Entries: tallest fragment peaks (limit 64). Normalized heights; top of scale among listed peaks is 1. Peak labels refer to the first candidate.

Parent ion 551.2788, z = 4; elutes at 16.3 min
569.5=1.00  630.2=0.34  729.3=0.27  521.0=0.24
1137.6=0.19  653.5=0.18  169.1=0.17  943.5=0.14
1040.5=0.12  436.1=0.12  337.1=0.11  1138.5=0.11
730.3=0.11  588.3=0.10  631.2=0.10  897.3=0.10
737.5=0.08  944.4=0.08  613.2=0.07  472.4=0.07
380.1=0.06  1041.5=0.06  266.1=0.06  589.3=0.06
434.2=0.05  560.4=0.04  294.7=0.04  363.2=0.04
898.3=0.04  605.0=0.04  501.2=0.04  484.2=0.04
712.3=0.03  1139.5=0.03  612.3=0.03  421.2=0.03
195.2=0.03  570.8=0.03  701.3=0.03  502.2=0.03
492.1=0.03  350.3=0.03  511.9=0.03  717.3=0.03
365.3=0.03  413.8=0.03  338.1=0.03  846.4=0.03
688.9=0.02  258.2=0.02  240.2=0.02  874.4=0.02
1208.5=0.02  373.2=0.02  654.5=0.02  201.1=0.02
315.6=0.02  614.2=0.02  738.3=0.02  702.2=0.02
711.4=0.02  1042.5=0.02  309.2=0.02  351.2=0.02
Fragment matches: y5 588.3; y5 2+ 294.7; y6 717.3; y7 846.4; y8 943.5; y8 2+ 472.4; y9 1040.5; y9 2+ 521.0; y10 1137.6; y10 2+ 569.5; y11 1208.5; y11 2+ 605.0; y12 2+ 653.5; y12 3+ 436.1; y13 2+ 688.9; y14 2+ 737.5; b4 501.2; b5 2+ 315.6; b6 729.3; b6 2+ 365.3; b7 2+ 413.8; b8 897.3; b2-H2O 240.2; b4-NH3 484.2; b5-H2O 612.3; b5-NH3 613.2; b6-NH3 712.3; a6 701.3; b5 or b12 2+ 630.2; b5-NH3 M+1 614.2; b6 M+1 730.3; b8 M+1 898.3; y8 M+1 944.4; y9 M+1 1041.5; y10 M+1 1138.5
Rank 1: KEENEVPAPAPPPEEPSKEK
Conf.: 99%
Alternatives: none
Mods: none
Formula: C96H152N24O35
Precursor mass error: +0.4 ppm
Intensity explained: 77%
Backbone bonds with an ion: 12 of 19
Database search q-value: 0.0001
Source protein: Myosin-binding protein C, slow-type (MYBPC1, Q00872)
Taxon: Homo sapiens
Order taken from the database: K1-N4, P16-K20

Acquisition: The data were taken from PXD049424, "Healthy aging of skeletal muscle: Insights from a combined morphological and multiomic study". organism=Homo sapiens. Sample details: material: skeletal muscle biopsy; clinical group: healthy (no neuromuscular disorder); extract: whole tissue protein lysate, tryptic digest. Enzyme: trypsin. Instrument: Orbitrap Fusion Lumos (fragmentation by HCD). MS2 resolution: low (0.5 m/z tolerance).